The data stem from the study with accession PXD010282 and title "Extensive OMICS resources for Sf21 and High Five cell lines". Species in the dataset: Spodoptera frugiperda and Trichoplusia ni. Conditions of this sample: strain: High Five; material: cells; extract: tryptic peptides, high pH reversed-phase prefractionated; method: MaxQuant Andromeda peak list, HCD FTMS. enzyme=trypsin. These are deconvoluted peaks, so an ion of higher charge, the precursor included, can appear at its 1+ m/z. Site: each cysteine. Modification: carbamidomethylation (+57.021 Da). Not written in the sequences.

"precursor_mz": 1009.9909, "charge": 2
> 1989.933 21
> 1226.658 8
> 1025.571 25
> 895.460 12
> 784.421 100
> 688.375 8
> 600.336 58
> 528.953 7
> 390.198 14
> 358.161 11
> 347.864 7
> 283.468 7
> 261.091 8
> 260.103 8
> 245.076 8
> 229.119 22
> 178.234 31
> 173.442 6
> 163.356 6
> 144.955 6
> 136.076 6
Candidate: IDEMEYNVLQPSPLNEK (0.90)
Formula: C88H139N21O31S | Error: +0.3 ppm | Matched intensity: 70% | Cleavages seen: 6 of 16 | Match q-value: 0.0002 | Neutral mass: 2017.967 Da
Fragment matches: 784.421: y7; 600.336: y5; 1025.571: y9; 229.119: b2; 390.198: y3; 895.460: y8-NH3; 358.161: b3; 261.091: int. EM; 245.076: int. DE; 136.076: imm Y